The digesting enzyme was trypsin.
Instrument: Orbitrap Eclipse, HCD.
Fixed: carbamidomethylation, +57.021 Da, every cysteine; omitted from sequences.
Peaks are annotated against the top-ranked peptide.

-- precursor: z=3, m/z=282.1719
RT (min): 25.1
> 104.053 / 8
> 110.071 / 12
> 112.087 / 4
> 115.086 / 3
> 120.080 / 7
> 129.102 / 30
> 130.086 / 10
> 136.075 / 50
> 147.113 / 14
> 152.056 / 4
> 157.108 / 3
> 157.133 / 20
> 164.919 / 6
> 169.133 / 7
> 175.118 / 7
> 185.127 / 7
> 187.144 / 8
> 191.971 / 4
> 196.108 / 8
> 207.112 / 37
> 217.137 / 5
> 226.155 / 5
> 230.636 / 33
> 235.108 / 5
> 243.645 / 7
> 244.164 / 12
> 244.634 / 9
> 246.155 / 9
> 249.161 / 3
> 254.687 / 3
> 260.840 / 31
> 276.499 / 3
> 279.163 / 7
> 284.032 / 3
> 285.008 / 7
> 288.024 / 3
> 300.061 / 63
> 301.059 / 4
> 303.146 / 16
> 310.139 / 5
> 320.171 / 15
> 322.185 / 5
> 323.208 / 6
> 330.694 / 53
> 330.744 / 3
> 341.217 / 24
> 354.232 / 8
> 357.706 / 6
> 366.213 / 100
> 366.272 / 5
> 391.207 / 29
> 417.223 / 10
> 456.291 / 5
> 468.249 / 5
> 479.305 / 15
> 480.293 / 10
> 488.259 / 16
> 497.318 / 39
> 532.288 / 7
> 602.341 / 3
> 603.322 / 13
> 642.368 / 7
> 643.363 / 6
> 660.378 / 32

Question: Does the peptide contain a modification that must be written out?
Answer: No modifications to list.

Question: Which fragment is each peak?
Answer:
  147.113 y(1)+
  244.164 y(2)+
  341.217 y(3)+
  497.318 y(4)+
  249.161 y(4)++
  660.378 y(5)+
  330.694 y(5)++
  366.213 y(6)++
  185.127 b(2)+
  129.102 y(1)-H2O+
  130.086 y(1)-NH3+
  226.155 y(2)-H2O+
  323.208 y(3)-H2O+
  479.305 y(4)-H2O+
  480.293 y(4)-NH3+
  643.363 y(5)-NH3+
  322.185 y(5)-NH3++
  357.706 y(6)-NH3++
  243.645 b(4)-H2O++
  157.133 a(2)+
  276.499 parent-NH3+++
  207.112 int. AY-CO
  235.108 int. AY
  320.171 int. YR
  391.207 int. AYR
  417.223 int. YRP
  488.259 int. AYRP
  112.087 immonium R-NH3
  136.075 immonium Y

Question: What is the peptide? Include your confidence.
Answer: LAYRPPK
Confidence: 99%
Other possibilities: none close

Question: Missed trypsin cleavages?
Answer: Zero missed sites.

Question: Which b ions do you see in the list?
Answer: b2.

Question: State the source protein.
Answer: Cytochrome c1, heme protein, mitochondrial (LOC100766032, A0A8C2M4Y2), residues 319 to 325; number of other genes with the same peptide: 1.